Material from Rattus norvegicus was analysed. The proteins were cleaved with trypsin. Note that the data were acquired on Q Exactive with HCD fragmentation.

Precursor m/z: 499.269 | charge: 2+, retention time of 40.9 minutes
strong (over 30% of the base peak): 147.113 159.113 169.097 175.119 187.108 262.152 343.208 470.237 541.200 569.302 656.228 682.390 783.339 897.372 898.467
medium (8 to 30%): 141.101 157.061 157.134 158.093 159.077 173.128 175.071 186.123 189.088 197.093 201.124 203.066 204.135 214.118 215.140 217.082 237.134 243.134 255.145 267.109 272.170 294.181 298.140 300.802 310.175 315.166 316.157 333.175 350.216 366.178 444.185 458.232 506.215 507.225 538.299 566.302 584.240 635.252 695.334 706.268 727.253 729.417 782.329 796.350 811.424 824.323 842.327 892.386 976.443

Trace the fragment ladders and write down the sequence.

With m/z 499.269 and charge 2+, the precursor has a neutral mass of 996.523 Da.

y ladder, starting at 19.018 for water plus a proton, read from the C-terminus:
y1 147.113: +128.095 = K
y2 204.135: +57.022 = G
y3 333.175: +129.040 = E
y4 470.237: +137.062 = H
y5 569.302: +99.065 = V
y6 682.390: +113.088 = L/I
y7 811.424: +129.034 = E
y8 898.467: +87.043 = S
Delta (MH+ - last y): 99.06 = V

The peptide matched here is VSEIVHEGK; its mass is calculated as 996.524 Da. The masses do not tell L from I, so that choice is not read from the ladders.

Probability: 0.99
Fragment assignments:
y1+	147.11
y2+	204.14
y3+	333.18
y4+	470.24
y5+	569.30
y6+	682.39
y7+	811.42
y8+	898.47
b2+	187.11
y2-H2O+	186.12
y3-H2O+	315.17
b2-H2O+	169.10
b3-H2O+	298.14
a2+	159.11
int(IVH)	350.22
int(VHE)	366.18